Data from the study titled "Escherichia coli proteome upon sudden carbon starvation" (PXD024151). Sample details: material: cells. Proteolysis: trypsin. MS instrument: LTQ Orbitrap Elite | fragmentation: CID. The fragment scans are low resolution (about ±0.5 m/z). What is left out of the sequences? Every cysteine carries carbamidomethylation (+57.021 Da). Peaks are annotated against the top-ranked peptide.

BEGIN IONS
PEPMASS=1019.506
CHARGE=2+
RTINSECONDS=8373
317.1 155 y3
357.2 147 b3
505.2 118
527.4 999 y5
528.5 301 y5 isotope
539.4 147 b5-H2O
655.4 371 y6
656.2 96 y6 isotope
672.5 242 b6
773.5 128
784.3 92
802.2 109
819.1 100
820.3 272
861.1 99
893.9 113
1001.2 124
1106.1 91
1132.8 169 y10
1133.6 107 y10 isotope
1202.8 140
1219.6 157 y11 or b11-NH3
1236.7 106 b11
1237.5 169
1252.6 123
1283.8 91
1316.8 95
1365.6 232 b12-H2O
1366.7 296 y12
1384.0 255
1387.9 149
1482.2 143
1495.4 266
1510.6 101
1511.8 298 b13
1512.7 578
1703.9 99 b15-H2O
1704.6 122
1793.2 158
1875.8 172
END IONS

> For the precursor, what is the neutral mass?
A neutral mass of 2036.997 Da follows from (m/z − 1.00728) × 2.

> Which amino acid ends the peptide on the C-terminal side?
R, arginine.

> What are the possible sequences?
[+42.0106]-SNLSLDFSDNTFQPLAAR - 99%

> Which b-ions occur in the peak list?
b3, b6, b11 and b13.